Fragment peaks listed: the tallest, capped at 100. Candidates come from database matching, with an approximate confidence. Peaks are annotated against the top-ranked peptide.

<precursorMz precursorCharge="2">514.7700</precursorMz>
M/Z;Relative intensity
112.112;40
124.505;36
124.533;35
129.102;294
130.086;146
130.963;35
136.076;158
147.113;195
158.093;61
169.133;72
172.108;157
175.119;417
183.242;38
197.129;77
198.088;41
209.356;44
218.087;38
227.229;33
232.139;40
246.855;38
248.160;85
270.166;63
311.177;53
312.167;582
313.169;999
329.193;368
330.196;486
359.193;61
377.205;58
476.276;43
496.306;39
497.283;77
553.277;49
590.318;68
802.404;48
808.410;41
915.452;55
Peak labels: 147.113: y1+ +K, 248.160: y2+ +T, 377.205: y3+ +E, 476.276: y4+ +V, 590.318: y5+ +N, 197.129: b2+ +(+26)-LG, 311.177: b3+ +N, 553.277: b5+ +QN, 129.102: y1-H2O+, 130.086: y1-NH3+, 359.193: y3-H2O+, 112.112: a1+, 169.133: a2+
Assignment: (+26)-LGNQNVETK
Certainty: very likely
Other possibilities: nothing close
Modifications: an acetaldehyde adduct on the N-terminus
Mass error: -4.3 ppm
Explained intensity: 24%
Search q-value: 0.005
Protein: m-AAA protease-interacting protein 1, mitochondrial (MAIP1, Q8WWC4)
Taxon: Homo sapiens
Order not fixed by the main ion series: L1-G2

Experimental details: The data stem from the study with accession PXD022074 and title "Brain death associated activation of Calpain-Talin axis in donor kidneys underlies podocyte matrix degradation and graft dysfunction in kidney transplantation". Sample organism: Homo sapiens. Experimental condition: run type: fraction series; material: kidney cortex biopsy, pooled; fraction: gel slice 20. Digestion of the proteins employed trypsin. Spectrometer: Q Exactive HF.